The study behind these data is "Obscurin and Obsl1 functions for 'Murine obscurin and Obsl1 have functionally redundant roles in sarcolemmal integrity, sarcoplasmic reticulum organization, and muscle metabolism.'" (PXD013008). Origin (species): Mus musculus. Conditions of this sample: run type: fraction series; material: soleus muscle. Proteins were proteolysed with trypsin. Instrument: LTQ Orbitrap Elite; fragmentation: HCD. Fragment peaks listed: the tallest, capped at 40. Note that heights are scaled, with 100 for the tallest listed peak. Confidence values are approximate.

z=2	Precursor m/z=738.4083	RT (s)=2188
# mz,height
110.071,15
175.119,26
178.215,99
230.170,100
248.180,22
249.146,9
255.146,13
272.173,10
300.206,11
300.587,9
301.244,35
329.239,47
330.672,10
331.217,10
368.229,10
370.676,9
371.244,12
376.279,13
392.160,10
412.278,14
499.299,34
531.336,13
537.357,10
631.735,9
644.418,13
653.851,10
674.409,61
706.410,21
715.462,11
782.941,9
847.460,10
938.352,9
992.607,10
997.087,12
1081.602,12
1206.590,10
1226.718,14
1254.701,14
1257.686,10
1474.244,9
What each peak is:
ion	m/z
y(1)	175.119
y(2)	272.173
y(3)	371.244
y(4)	499.299
b(1)	331.217
b(3)	531.336
b(4)	644.418
b(5)	715.462
y(2)-NH3	255.146
y(10)-CH4SO	1081.602
prec-CH4SO²⁺	706.410
cleaved tag	230.170
Candidates, best first:
  (tmt)-TTVLAM(ox)DQVPR (prob. 99%)
Modified residues: a TMT 6/10/11-plex tag on the N-terminus and oxidation on M6; Monoisotopic mass: 1474.8017 Da; Error: +0.3 ppm; Backbone bonds with an ion: 8 of 10; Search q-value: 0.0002; Order not fixed by the main ion series: T2-V3, M6-D7